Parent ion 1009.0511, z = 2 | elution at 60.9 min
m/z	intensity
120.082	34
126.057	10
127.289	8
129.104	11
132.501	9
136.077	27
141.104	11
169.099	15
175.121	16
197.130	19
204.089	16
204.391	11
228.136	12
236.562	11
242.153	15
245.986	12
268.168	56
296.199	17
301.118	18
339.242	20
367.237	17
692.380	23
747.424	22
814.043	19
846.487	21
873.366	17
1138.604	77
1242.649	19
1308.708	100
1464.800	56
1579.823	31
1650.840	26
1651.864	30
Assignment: APVVADGVGLYEVAASVIMR
Chance of being right: 99%
Modifications: none
Chemical formula: C90H149N23O27S
Mass error: +8.1 ppm
Intensity explained: 65%
Protein's organism: Homo sapiens
Order not fixed by the main ion series: A1-P2, G7-V8, G9-L10, Y11-E12, A14-M19
Peak identities:
136.08 → imm(Y)
141.10 → a2
169.10 → b2
175.12 → y1
197.13 → PV internal
242.15 → VAA internal
268.17 → b3
296.20 → PVV internal
339.24 → a4
367.24 → b4
747.42 → y7
846.49 → y8
1138.60 → y10
1308.71 → y12
1464.80 → y14
1579.82 → y15

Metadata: Organism of origin: Homo sapiens. Fragmentation = HCD.